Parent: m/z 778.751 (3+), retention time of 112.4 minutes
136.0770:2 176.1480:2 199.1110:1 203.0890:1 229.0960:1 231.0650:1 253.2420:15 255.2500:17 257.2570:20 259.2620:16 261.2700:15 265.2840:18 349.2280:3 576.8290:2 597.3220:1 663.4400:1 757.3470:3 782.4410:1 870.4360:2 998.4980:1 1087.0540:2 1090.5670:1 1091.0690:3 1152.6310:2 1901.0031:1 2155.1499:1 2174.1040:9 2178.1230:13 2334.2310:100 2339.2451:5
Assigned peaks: y7 at 1152.6310, y7(2+) at 576.8290, y13 at 1901.0031, b2 +[TMTpro]-EY at 597.3220, b3 +C[Carbamidomethyl] at 757.3470, b4 +I at 870.4360, b5 +Q at 998.4980, Imm-Y at 136.0770
Peptide candidates:
1) [TMTpro]-EYC[Carbamidomethyl]IQALPEFDGK[TMTpro]R	90%
Share of listed intensity explained: 5%; From protein: Endoplasmin (Hsp90b1, G3HQM6); Neutral mass: 2333.231 Da; Cleavage: one end was not made by the enzyme; Stretches of unproven order: A6-L7, P8-R14

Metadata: Sampled organism(s): Cricetulus griseus. Experimental condition: run type: fraction series; strain: CHO-K1 GS; material: cells; extract: tryptic peptides, high pH reversed-phase fraction; fraction: fraction 3. Cleaved with trypsin. MS used: timsTOF Pro.